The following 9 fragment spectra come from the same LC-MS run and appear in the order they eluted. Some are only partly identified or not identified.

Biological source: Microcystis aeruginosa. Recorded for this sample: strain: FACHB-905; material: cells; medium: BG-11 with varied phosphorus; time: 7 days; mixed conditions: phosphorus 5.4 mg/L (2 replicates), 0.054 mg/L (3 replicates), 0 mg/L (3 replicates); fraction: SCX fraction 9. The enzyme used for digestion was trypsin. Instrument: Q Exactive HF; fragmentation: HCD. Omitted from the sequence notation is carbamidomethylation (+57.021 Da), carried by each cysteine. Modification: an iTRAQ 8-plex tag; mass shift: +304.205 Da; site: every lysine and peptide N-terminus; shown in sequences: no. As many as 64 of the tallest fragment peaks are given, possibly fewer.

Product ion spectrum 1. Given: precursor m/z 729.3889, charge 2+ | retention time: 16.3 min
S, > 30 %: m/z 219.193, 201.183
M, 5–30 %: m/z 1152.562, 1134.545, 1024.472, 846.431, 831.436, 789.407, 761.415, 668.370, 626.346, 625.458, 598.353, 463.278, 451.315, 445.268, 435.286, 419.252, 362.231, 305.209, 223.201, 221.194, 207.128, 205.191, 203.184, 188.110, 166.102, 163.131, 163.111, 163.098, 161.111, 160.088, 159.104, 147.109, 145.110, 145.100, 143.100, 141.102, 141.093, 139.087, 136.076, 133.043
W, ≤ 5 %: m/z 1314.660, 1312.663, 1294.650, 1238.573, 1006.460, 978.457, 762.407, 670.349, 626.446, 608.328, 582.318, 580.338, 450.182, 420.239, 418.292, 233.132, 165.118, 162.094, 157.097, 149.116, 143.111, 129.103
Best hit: GTYYGCK with an M+1 precursor
Assignment confidence: firm, 98%
Mods: only the fixed ones; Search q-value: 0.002; Species: Microcystis aeruginosa
Fragment matches: 133.043 = imm C(cam); 136.076 = imm Y; 362.231 = b(1); 435.286 = a(2); 445.268 = b(2)-H2O; 451.315 = y(1); 463.278 = b(2); 598.353 = a(3); 608.328 = b(3)-H2O; 626.346 = b(3); 668.370 = y(3); 761.415 = a(4); 789.407 = b(4); 831.436 = y(4); 846.431 = b(5); 1006.460 = b(6)

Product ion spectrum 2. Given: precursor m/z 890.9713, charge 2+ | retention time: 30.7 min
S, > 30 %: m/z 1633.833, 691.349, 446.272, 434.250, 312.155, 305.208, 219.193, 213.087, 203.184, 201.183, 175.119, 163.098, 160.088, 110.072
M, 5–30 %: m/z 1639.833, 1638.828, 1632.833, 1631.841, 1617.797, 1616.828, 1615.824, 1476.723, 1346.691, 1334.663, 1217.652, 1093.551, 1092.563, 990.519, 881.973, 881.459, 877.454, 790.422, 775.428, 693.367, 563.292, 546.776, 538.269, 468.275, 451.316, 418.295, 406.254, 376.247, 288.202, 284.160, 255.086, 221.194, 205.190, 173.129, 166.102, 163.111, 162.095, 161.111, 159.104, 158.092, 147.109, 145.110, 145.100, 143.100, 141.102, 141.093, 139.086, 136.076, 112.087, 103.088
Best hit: EEQVSQSLEASLR with an M+1 precursor
Assignment confidence: firm, 99%
Mods: only the fixed ones; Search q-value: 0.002; Species: Microcystis aeruginosa
Fragment matches: 112.087 = imm R-NH3; 158.092 = y(1)-NH3; 175.119 = y(1); 288.202 = y(2); 406.254 = a(1); 434.250 = b(1); 446.272 = y(4); 563.292 = b(2); 691.349 = b(3); 775.428 = y(7); 790.422 = b(4); 877.454 = b(5); 881.459 = precursor-H2O++; 881.973 = precursor-NH3++; 990.519 = y(9); 1092.563 = b(7); 1217.652 = y(11); 1334.663 = b(9); 1346.691 = y(12)

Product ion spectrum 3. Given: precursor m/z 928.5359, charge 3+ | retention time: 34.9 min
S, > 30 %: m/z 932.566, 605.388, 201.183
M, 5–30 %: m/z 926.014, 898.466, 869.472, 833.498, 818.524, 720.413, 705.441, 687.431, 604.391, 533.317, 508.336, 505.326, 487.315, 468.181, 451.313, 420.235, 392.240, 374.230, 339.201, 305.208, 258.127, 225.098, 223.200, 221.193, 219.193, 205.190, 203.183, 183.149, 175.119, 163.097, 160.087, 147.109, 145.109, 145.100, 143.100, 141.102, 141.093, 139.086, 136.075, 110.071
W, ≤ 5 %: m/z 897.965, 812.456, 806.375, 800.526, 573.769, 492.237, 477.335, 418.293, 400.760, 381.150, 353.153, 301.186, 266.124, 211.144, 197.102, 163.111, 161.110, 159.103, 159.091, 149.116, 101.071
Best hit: SIVTLNPLQSHQDLVIDPGK with an M+1 precursor
Assignment confidence: good, 90%
Mods: only the fixed ones; Species: Microcystis aeruginosa
Fragment matches: 101.071 = imm Q; 110.071 = imm H; 183.149 = int. PL-CO; 197.102 = int. SH-CO; 211.144 = int. PL; 225.098 = int. SH; 266.124 = int. HQ; 305.208 = tag ion; 339.201 = int. PLQ; 353.153 = int. QSH; 381.150 = int. HQD; 392.240 = b(1); 451.313 = y(1); 468.181 = int. SHQD; 477.335 = a(2); 487.315 = b(2)-H2O; 505.326 = b(2); 508.336 = y(2); 604.391 = b(3); 605.388 = y(3); 687.431 = b(4)-H2O; 705.441 = b(4); 720.413 = y(4); 818.524 = b(5); 833.498 = y(5); 869.472 = b(13)++; 926.014 = b(14)++; 932.566 = b(6)

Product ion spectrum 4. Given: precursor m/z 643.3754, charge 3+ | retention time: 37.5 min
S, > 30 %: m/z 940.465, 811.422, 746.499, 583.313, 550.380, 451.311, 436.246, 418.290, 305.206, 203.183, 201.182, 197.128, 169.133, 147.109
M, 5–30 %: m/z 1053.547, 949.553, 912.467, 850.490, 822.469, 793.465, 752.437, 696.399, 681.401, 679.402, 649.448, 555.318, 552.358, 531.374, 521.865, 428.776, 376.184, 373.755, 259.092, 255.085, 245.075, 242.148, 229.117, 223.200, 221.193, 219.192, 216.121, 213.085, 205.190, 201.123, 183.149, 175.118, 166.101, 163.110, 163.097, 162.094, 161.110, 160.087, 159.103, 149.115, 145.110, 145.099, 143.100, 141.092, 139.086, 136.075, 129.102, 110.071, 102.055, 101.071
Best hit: MFLDELQPVVK with an M+1 precursor
Assignment confidence: good, 95%
Mods: only the fixed ones; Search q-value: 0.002; Species: Microcystis aeruginosa
Fragment matches: 101.071 = imm Q; 102.055 = imm E; 373.755 = y(4)++; 376.184 = int. FLD; 436.246 = b(1); 451.311 = y(1); 550.380 = y(2); 555.318 = a(2); 583.313 = b(2); 649.448 = y(3); 696.399 = b(3); 746.499 = y(4); 811.422 = b(4); 912.467 = a(5); 940.465 = b(5); 1053.547 = b(6)

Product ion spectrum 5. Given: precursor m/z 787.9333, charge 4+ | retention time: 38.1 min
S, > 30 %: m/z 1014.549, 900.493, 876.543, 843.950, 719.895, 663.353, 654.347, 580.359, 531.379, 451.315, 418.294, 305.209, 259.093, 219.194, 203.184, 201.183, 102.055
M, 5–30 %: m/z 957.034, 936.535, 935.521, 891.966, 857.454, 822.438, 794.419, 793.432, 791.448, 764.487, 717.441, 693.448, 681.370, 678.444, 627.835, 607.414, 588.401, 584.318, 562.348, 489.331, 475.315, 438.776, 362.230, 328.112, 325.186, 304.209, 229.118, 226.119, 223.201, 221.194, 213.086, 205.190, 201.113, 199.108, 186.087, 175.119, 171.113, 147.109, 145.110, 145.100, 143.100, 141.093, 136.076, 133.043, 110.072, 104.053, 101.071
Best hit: LLPADSEHSAIFQCLQGVPTGGLK with an M+2 precursor
Assignment confidence: good, 85%
Mods: only the fixed ones; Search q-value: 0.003; Species: Microcystis aeruginosa
Fragment matches: 101.071 = imm Q; 102.055 = imm E; 110.072 = imm H; 133.043 = imm C(cam); 418.294 = b(1); 438.776 = y(6)++; 451.315 = y(1); 531.379 = b(2); 584.318 = b(8)++; 627.835 = b(9)++; 654.347 = b(10)-H2O++; 663.353 = b(10)++; 678.444 = y(4); 719.895 = b(11)++; 793.432 = b(12)++; 857.454 = b(13)++; 876.543 = y(6)

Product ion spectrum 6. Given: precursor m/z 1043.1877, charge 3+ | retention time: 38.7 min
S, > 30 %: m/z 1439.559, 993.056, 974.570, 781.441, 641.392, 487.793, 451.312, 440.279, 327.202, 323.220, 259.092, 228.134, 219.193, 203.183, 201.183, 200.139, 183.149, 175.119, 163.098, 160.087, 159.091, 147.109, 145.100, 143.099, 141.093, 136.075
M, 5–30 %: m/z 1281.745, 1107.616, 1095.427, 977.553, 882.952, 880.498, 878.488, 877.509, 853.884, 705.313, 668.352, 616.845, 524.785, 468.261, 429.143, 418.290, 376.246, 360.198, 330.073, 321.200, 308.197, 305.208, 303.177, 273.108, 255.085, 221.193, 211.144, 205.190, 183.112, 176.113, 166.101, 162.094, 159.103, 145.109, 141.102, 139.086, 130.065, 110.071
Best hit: NLVIAYEPIWAIGTGETCESEEANR with an M+1 precursor
Assignment confidence: tentative, 50%
Fragment matches: 136.075 = imm Y; 159.091 = imm W; 175.119 = y(1); 305.208 = tag ion; 360.198 = y(3); 705.313 = y(6); 1095.427 = y(9); 1107.616 = b(7); 1439.559 = y(13)

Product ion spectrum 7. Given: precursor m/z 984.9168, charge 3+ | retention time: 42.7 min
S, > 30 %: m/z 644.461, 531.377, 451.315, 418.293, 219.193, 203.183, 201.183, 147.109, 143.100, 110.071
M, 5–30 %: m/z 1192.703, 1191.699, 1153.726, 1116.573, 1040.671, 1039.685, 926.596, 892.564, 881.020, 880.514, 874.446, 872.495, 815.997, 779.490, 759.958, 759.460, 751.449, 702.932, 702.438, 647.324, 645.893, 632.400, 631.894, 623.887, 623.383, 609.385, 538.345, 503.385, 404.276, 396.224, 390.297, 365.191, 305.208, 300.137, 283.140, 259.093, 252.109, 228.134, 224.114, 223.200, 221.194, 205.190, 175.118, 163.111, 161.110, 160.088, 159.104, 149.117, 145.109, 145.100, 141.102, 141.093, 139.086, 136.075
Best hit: LIIPANINHLNLEPMAIGIASK with an M+2 precursor
Assignment confidence: firm, 99%
Mods: only the fixed ones; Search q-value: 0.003; Species: Microcystis aeruginosa
Fragment matches: 110.071 = imm H; 224.114 = int. NH-CO; 228.134 = int. NI; 252.109 = int. NH; 283.140 = int. PAN; 300.137 = int. PMA; 305.208 = tag ion; 365.191 = int. INH; 390.297 = a(1); 396.224 = int. IPAN; 418.293 = b(1); 451.315 = y(1); 503.385 = a(2); 531.377 = b(2); 538.345 = y(2); 609.385 = y(3); 644.461 = b(3); 645.893 = b(9)++; 647.324 = int. PANINH; 702.438 = b(10)++; 759.460 = b(11)++; 759.958 = b(11)++ M+1; 779.490 = y(5); 815.997 = b(12)++; 880.514 = b(13)++; 881.020 = b(13)++ M+1; 892.564 = y(6); 926.596 = b(6); 1039.685 = b(7); 1153.726 = b(8); 1191.699 = y(9); 1192.703 = y(9) M+1

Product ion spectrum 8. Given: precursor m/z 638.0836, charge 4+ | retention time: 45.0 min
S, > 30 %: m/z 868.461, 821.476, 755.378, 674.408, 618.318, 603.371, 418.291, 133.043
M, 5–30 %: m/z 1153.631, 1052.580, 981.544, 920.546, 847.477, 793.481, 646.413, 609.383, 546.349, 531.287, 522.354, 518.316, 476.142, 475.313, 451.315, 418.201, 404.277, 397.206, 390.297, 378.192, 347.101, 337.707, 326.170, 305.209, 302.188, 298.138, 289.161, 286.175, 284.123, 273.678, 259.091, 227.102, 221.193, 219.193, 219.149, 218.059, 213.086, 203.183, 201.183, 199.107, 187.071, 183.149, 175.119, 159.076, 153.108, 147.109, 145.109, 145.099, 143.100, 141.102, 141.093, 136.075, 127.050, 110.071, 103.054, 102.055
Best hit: IGAGAFVCGEETALIHSIEGGR with an M+1 precursor
Assignment confidence: firm, 99%
Mods: only the fixed ones; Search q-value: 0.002; Species: Microcystis aeruginosa
Fragment matches: 102.055 = imm E; 110.071 = imm H; 133.043 = imm C(cam); 159.076 = int. GE-CO; 175.119 = y(1); 187.071 = int. GE; 218.059 = int. CG; 259.091 = int. EE; 286.175 = int. TAL; 289.161 = y(3); 347.101 = int. CGE; 378.192 = y(7)++; 390.297 = a(1); 418.201 = y(4); 418.291 = b(1); 475.313 = b(2); 476.142 = int. CGEE; 531.287 = y(5); 546.349 = b(3); 603.371 = b(4); 618.318 = y(6); 646.413 = a(5); 674.408 = b(5); 755.378 = y(7); 793.481 = a(6); 821.476 = b(6); 868.461 = y(8); 920.546 = b(7); 981.544 = y(9); 1052.580 = y(10); 1153.631 = y(11)

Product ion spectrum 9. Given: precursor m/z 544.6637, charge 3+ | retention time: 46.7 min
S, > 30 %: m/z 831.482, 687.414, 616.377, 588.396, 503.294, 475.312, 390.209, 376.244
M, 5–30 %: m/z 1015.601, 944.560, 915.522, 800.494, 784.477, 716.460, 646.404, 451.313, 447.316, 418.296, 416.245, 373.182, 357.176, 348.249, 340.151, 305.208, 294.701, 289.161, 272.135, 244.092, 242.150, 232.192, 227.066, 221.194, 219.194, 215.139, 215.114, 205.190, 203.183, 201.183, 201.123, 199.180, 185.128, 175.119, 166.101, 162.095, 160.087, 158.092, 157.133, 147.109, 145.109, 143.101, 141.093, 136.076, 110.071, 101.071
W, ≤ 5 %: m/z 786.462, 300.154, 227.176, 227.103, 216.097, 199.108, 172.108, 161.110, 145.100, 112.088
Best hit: AVLQDIAILTGGR with an M+1 precursor
Assignment confidence: firm, 99%
Mods: only the fixed ones; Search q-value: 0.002; Species: Microcystis aeruginosa
Fragment matches: 101.071 = imm Q; 112.088 = imm R-NH3; 157.133 = int. IA-CO; 158.092 = y(1)-NH3; 175.119 = y(1); 185.128 = int. IA; 199.180 = int. IL-CO; 215.114 = y(2)-NH3; 215.139 = int. LT; 216.097 = int. TGG; 227.176 = int. IL; 242.150 = int. LQ; 244.092 = int. QD; 272.135 = y(3)-NH3; 289.161 = y(3); 300.154 = int. DIA; 348.249 = a(1); 357.176 = int. LQD; 373.182 = y(4)-NH3; 376.244 = b(1); 390.209 = y(4); 447.316 = a(2); 475.312 = b(2); 503.294 = y(5); 588.396 = b(3); 616.377 = y(6); 687.414 = y(7); 716.460 = b(4); 800.494 = y(8); 831.482 = b(5); 915.522 = y(9); 944.560 = b(6); 1015.601 = b(7)